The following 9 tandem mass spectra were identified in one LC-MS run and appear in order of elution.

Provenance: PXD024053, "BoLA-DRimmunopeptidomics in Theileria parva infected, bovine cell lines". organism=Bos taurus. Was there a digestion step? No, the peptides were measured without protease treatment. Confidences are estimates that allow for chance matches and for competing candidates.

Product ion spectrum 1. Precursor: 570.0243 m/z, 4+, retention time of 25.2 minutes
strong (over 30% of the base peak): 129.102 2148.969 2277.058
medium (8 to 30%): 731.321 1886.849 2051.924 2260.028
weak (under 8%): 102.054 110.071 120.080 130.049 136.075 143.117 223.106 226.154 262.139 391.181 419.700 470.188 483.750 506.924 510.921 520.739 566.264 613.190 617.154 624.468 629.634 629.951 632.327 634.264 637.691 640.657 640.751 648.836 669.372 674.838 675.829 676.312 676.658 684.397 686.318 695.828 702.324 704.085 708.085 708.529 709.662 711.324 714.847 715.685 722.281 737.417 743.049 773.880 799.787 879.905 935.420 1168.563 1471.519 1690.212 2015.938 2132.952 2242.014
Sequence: KPGERHFNMAKSYPNEEKD (0.99)
Peak labels:
| m/z | ion |
|---|---|
| 262.139 | y2 |
| 391.181 | y3 |
| 634.264 | y5 |
| 731.321 | y6 |
| 2051.924 | y17 |
| 2148.969 | y18 |
| 226.154 | b2 |
| 483.750 | b8^2 |
| 1168.563 | b10 |
| 648.836 | b11^2 |
| 773.880 | b13^2 |
| 629.634 | b16^3 |
| 2015.938 | b17 |
| 2277.058 | precursor |
| 470.188 | PNEE internal |
| 102.054 | imm. E |
| 110.071 | imm. H |
| 120.080 | imm. F |
| 136.075 | imm. Y |

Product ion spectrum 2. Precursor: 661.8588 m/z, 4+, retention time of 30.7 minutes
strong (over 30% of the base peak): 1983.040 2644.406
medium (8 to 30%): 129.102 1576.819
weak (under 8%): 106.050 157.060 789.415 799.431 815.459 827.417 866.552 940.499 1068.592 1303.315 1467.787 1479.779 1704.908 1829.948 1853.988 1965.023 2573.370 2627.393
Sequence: APSRNGMILKPHFHKDWQRRVA (0.90)
Peak labels:
| m/z | ion |
|---|---|
| 815.459 | y6 |
| 1576.819 | y12 |
| 1704.908 | y13 |
| 2573.370 | y21 |
| 827.417 | b8 |
| 940.499 | b9 |
| 1068.592 | b10 |
| 1829.948 | b16 |
| 2644.406 | precursor |

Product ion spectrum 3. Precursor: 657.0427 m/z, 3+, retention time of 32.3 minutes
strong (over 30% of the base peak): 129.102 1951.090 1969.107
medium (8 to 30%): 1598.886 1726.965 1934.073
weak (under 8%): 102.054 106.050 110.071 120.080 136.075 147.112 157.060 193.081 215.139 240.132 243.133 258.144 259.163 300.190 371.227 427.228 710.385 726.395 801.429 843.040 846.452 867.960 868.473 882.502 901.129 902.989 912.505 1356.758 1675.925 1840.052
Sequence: ELKEIIRQKDAELQQK (0.90)
Peak labels:
| m/z | ion |
|---|---|
| 147.112 | y1 |
| 1356.758 | y11 |
| 1598.886 | y13 |
| 1726.965 | y14 |
| 1840.052 | y15 |
| 243.133 | b2 |
| 371.227 | b3 |
| 129.102 | y1-18 |
| 258.144 | y2-17 |
| 902.989 | b15-18^2 |
| 102.054 | a1 |
| 215.139 | a2 |
| 1969.107 | precursor |

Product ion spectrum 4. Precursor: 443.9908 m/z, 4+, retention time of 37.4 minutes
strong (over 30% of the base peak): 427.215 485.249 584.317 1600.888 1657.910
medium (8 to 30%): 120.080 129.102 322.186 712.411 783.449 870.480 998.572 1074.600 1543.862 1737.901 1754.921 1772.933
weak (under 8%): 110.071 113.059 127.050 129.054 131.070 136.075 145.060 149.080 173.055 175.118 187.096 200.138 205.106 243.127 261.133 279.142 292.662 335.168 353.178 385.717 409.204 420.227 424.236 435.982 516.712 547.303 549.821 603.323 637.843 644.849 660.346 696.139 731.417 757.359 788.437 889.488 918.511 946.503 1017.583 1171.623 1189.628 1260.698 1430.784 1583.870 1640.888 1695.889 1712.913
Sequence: DGGLRFEKSAKVYFR (0.99)
Peak labels:
| m/z | ion |
|---|---|
| 175.118 | y1 |
| 322.186 | y2 |
| 485.249 | y3 |
| 243.127 | y3^2 |
| 584.317 | y4 |
| 292.662 | y4^2 |
| 712.411 | y5 |
| 783.449 | y6 |
| 870.480 | y7 |
| 998.572 | y8 |
| 637.843 | y10^2 |
| 1430.784 | y11 |
| 1543.862 | y12 |
| 1600.888 | y13 |
| 1657.910 | y14 |
| 173.055 | b2 |
| 1189.628 | b11 |
| 644.849 | b12^2 |
| 1583.870 | y13-17 |
| 1640.888 | y14-17 |
| 757.359 | b7-18 |
| 1171.623 | b11-18 |
| 145.060 | a2 |
| 1772.933 | precursor |
| 200.138 | AK internal |
| 120.080 | imm. F |
| 136.075 | imm. Y |

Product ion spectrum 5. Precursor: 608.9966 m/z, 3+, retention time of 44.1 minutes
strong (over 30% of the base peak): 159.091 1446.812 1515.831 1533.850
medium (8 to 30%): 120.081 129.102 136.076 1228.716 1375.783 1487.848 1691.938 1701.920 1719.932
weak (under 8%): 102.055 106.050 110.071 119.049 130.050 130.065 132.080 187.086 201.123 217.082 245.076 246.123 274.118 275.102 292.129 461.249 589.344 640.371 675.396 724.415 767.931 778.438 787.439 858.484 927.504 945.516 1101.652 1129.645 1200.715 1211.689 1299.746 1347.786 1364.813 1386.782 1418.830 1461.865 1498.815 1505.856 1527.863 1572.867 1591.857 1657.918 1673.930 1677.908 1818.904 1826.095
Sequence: KGQFKPSRSIVFASWS (0.99)
Peak labels:
| m/z | ion |
|---|---|
| 106.050 | y1 |
| 292.129 | y2 |
| 461.249 | b4 |
| 589.344 | b5 |
| 1129.645 | b10 |
| 1228.716 | b11 |
| 1375.783 | b12 |
| 1446.812 | b13 |
| 1533.850 | b14 |
| 1719.932 | b15 |
| 274.118 | y2-18 |
| 1211.689 | b11-17 |
| 1515.831 | b14-18 |
| 1701.920 | b15-18 |
| 1101.652 | a10 |
| 1200.715 | a11 |
| 1347.786 | a12 |
| 1418.830 | a13 |
| 1505.856 | a14 |
| 1691.938 | a15 |
| 201.123 | SI internal |
| 120.081 | imm. F |
| 159.091 | imm. W |

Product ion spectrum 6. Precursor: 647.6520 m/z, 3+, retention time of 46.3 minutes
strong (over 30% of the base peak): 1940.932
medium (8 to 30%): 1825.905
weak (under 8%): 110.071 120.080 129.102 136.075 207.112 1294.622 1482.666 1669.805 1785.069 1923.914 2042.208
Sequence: DRQIFRFSEDGMVNAR (0.90)
Peak labels:
| m/z | ion |
|---|---|
| 1669.805 | y14 |
| 1825.905 | y15 |
| 1294.622 | b10 |
| 1482.666 | b12 |
| 1940.932 | precursor |
| 120.080 | imm. F |

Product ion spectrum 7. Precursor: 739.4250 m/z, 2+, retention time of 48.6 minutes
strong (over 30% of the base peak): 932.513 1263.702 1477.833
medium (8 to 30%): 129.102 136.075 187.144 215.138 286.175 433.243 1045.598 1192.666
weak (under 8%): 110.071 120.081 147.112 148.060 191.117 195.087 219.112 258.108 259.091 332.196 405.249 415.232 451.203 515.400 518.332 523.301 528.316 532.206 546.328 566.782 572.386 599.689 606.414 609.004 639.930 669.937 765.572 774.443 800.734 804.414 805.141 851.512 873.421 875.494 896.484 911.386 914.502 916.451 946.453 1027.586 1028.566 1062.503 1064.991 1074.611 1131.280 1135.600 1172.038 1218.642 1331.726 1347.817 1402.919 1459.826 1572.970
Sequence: TIAFLGTSDGRVLK (0.99)
Peak labels:
| m/z | ion |
|---|---|
| 147.112 | y1 |
| 572.386 | y5 |
| 774.443 | y7 |
| 875.494 | y8 |
| 932.513 | y9 |
| 1045.598 | y10 |
| 523.301 | y10^2 |
| 1192.666 | y11 |
| 1263.702 | y12 |
| 215.138 | b2 |
| 286.175 | b3 |
| 433.243 | b4 |
| 546.328 | b5 |
| 1218.642 | b12 |
| 1331.726 | b13 |
| 129.102 | y1-18 |
| 914.502 | y9-18 |
| 1027.586 | y10-18 |
| 1028.566 | y10-17 |
| 415.232 | b4-18 |
| 528.316 | b5-18 |
| 187.144 | a2 |
| 405.249 | a4 |
| 518.332 | a5 |
| 1477.833 | precursor |
| 191.117 | AF-28 internal |
| 219.112 | AF internal |
| 332.196 | IAF internal |
| 120.081 | imm. F |

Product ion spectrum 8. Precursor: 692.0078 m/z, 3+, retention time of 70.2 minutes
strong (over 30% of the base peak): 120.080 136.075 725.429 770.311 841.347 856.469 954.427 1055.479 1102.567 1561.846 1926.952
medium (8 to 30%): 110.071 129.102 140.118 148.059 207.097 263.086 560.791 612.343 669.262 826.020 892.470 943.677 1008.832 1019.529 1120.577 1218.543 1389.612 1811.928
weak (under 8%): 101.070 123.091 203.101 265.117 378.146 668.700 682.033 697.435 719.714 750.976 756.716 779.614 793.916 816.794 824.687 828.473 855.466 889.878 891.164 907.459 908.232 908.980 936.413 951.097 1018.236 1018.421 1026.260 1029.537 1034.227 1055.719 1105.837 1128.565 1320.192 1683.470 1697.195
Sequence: RPSTGLLMYTLATRFCDE (0.99)
Peak labels:
| m/z | ion |
|---|---|
| 148.059 | y1 |
| 263.086 | y2 |
| 669.262 | y5 |
| 770.311 | y6 |
| 841.347 | y7 |
| 954.427 | y8 |
| 1055.479 | y9 |
| 1218.543 | y10 |
| 612.343 | b6 |
| 725.429 | b7 |
| 856.469 | b8 |
| 1019.529 | b9 |
| 1120.577 | b10 |
| 560.791 | b10^2 |
| 1561.846 | b14 |
| 1811.928 | b16 |
| 1926.952 | b17 |
| 936.413 | y8-18 |
| 1102.567 | b10-18 |
| 697.435 | a7 |
| 828.473 | a8 |
| 265.117 | YT internal |
| 120.080 | imm. F |
| 136.075 | imm. Y |

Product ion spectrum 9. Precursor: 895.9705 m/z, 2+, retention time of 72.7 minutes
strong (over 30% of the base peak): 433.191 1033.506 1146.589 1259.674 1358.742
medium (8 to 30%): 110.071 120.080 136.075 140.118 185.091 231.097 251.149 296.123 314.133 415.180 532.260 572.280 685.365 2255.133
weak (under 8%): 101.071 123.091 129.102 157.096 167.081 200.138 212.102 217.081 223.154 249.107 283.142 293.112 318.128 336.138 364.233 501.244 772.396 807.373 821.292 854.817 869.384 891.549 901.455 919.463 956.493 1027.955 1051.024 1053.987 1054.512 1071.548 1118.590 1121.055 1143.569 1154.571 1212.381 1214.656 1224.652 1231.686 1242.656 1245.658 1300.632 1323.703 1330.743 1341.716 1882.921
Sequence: ISHYALSFNLLVPSET (0.99)
Peak labels:
| m/z | ion |
|---|---|
| 249.107 | y2 |
| 336.138 | y3 |
| 433.191 | y4 |
| 532.260 | y5 |
| 501.244 | b4 |
| 572.280 | b5 |
| 685.365 | b6 |
| 772.396 | b7 |
| 919.463 | b8 |
| 1033.506 | b9 |
| 1146.589 | b10 |
| 1259.674 | b11 |
| 1358.742 | b12 |
| 231.097 | y2-18 |
| 318.128 | y3-18 |
| 415.180 | y4-18 |
| 901.455 | b8-18 |
| 1242.656 | b11-17 |
| 1341.716 | b12-17 |
| 1118.590 | a10 |
| 1231.686 | a11 |
| 1330.743 | a12 |
| 157.096 | PS-28 internal |
| 167.081 | PS-18 internal |
| 185.091 | PS internal |
| 217.081 | SE internal |
| 296.123 | PSE-18 internal |
| 314.133 | PSE internal |
| 110.071 | imm. H |
| 120.080 | imm. F |
| 136.075 | imm. Y |